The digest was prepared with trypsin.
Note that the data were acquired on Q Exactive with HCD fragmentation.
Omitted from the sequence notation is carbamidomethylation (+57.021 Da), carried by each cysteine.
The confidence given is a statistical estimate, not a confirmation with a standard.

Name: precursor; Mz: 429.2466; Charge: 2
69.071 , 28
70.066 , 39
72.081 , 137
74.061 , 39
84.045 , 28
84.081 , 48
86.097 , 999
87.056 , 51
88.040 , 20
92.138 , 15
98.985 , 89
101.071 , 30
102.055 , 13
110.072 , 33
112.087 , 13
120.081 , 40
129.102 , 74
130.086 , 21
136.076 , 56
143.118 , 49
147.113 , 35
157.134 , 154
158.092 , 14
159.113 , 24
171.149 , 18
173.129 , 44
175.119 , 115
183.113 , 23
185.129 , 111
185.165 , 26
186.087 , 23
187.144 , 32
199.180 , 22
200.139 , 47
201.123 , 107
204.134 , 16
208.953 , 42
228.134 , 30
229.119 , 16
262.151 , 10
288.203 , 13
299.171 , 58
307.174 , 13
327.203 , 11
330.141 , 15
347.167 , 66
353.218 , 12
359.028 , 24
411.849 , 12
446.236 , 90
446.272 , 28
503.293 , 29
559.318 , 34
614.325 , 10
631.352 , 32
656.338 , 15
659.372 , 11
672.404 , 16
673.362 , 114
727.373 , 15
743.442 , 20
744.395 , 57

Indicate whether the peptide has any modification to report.
Modifications to report: none.

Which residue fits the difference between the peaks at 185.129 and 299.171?
Between the peaks lies a gap of 114.042, matching asparagine (N), for which the residue mass is 114.043.

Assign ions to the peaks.
y1 +R 175.12; y3 +GD 347.17; y4 +V 446.24; y5 +L 559.32; y6 +N 673.36; y7 +A 744.40; b2 +IA 185.13; b3 +N 299.17; y1-NH3 158.09; y3-NH3 330.14; y6-NH3 656.34; y7-NH3 727.37; a2 157.13; int AN 186.09; int NL-CO 200.14; int NL 228.13; int NLV 327.20; V immonium 72.08; L/I immonium 86.10; N immonium 87.06; D immonium 88.04; R-NH3 immonium 112.09

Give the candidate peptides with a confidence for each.
* IANLVGDR | confident, 99%